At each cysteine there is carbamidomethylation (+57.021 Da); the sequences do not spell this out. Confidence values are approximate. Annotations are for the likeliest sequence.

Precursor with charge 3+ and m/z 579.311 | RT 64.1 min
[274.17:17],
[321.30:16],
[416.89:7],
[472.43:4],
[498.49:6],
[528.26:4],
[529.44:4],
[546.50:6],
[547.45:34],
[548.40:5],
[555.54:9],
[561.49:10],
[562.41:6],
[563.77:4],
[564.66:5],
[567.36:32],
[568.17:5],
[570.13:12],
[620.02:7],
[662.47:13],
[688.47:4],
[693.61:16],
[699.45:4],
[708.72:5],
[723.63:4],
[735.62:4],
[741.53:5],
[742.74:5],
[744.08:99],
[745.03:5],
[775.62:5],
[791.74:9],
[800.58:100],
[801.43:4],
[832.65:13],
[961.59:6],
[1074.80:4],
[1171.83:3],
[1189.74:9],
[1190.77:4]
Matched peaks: 274.17 = y4^2 | 321.30 = y2 | 416.89 = y7^2 | 472.43 = b8-18^2 | 546.50 = y9-18^2 | 547.45 = y4 | 548.40 = y4 M+1 | 555.54 = y9^2 | 620.02 = y10^2 | 662.47 = y5 | 693.61 = y11^2 | 699.45 = b12-18^2 | 708.72 = b12^2 | 741.53 = b6 | 744.08 = y12^2 | 775.62 = y6 | 791.74 = y13-18^2 | 800.58 = y13^2 | 832.65 = y7 | 961.59 = b8 | 1074.80 = b9 | 1189.74 = b10 | 1190.77 = b10 M+1
ID: K(+8)LTFENYGLDPEK(+8)R(+10)
Match probability: 0.99
Competing matches: none close
Intensity explained: 77%
Bond coverage: 11 of 13
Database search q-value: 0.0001
From protein: Transketolase (tkt, P66962)
Stretches of unproven order: P11-E12, K13-R14

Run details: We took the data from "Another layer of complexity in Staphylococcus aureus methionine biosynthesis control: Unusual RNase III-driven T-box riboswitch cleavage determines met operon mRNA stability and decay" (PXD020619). Derived from Staphylococcus aureus subsp. aureus str. Newman. The protease here was trypsin. Frag. method: CID. MS2 resolution: low (0.5 m/z tolerance).